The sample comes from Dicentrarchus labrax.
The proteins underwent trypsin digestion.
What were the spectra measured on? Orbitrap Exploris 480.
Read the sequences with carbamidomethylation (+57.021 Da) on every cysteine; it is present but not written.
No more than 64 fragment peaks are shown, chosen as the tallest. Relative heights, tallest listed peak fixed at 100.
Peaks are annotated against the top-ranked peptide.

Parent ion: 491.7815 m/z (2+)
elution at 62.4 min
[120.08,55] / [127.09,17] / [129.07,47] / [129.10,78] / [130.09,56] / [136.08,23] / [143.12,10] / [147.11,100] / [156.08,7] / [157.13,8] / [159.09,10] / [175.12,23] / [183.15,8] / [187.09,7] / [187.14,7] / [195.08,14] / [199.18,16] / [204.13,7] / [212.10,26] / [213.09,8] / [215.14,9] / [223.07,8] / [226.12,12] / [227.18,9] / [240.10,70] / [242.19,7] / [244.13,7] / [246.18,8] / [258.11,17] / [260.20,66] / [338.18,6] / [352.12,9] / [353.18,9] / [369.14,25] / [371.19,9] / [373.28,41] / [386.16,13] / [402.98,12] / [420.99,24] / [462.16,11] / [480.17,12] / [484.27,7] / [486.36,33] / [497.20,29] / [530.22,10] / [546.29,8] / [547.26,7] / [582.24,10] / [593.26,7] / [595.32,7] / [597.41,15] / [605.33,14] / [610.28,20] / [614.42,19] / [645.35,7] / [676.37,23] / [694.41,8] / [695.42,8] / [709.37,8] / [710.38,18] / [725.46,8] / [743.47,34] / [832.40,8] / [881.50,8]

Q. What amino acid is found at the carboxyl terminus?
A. That is lysine (K).

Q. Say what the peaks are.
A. 147.11 [y1 +K], 260.20 [y2 +L], 373.28 [y3 +L], 486.36 [y4 +L], 614.42 [y5 +Q], 743.47 [y6 +E], 240.10 [b2 +[Gln->pyro-Glu]-QQ], 369.14 [b3 +E], 497.20 [b4 +Q], 610.28 [b5 +L], 129.10 [y1-H2O], 130.09 [y1-NH3], 242.19 [y2-H2O], 725.46 [y6-H2O], 223.07 [b2-NH3], 352.12 [b3-NH3], 480.17 [b4-NH3], 593.26 [b5-NH3], 212.10 [a2], 199.18 [LL-CO internal], 227.18 [LL internal], 258.11 [QE internal], 353.18 [EQL-H2O internal], 371.19 [EQL internal], 386.16 [QEQ internal], 484.27 [EQLL internal]

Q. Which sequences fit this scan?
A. [Gln->pyro-Glu]-QQEQLLLK (99%)